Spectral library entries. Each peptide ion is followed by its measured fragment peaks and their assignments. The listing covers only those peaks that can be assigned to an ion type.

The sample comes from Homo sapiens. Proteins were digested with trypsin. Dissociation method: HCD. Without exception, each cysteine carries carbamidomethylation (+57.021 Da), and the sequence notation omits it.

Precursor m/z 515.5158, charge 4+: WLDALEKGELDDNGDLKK
129.103	999	y1-H2O
130.087	153	y1-NH3
147.113	197	y1
159.092	622	immonium W
272.177	410	a2
275.208	146	y2
287.100	84	int. DNG
300.154	173	int. LDA
329.184	74	y6-NH3 2+
337.696	96	y6 2+
388.293	307	y3
395.209	90	y7 2+
503.322	85	y4
560.342	377	y5
602.300	68	y11 2+
657.352	109	y6-NH3
666.342	93	y12 2+
674.383	214	y6
772.388	100	y7-NH3
787.404	80	y14 2+
789.411	173	y7
887.421	89	y8-NH3
904.441	175	y8
1017.519	83	y9
1203.579	122	y11
Posterior probability: 99%

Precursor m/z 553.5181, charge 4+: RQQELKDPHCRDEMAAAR
102.054	41	immonium E
175.119	108	y1
388.233	70	y4
406.184	94	y10 3+
413.227	45	b3
438.533	887	y11 3+
440.737	140	b7-H2O 2+
441.232	58	b7-NH3 2+
449.741	454	b7 2+
519.271	45	y5
540.234	161	y9 2+
542.267	321	b4
549.014	67	parent-H2O 4+
549.263	168	parent-NH3 4+
564.939	57	b13 3+
608.773	227	y10 2+
609.270	229	y10 2+ iso1
627.363	71	a5
648.783	63	y11-NH3 2+
655.354	180	b5
657.294	999	y11 2+
706.296	68	y12-NH3 2+
714.811	256	y12 2+
763.344	41	y7
778.855	214	y13 2+
783.457	60	b6
898.474	413	b7
Posterior probability: 99%

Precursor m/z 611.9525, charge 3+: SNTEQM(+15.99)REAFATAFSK
120.081	777	immonium F
129.102	97	y1-H2O
147.112	58	y1
155.082	60	int. AT-H2O
173.092	102	int. AT
183.076	138	int. EA-H2O
185.056	85	b2-NH3
201.087	91	int. EA
202.082	476	b2
216.134	79	y2-H2O
234.145	160	y2
381.212	159	y3
391.201	86	int. AFAT
452.252	588	y4
553.297	999	y5
624.337	824	y6
766.371	95	y13 2+
771.403	569	y7
816.889	101	y14 2+
842.444	90	y8
Posterior probability: 99%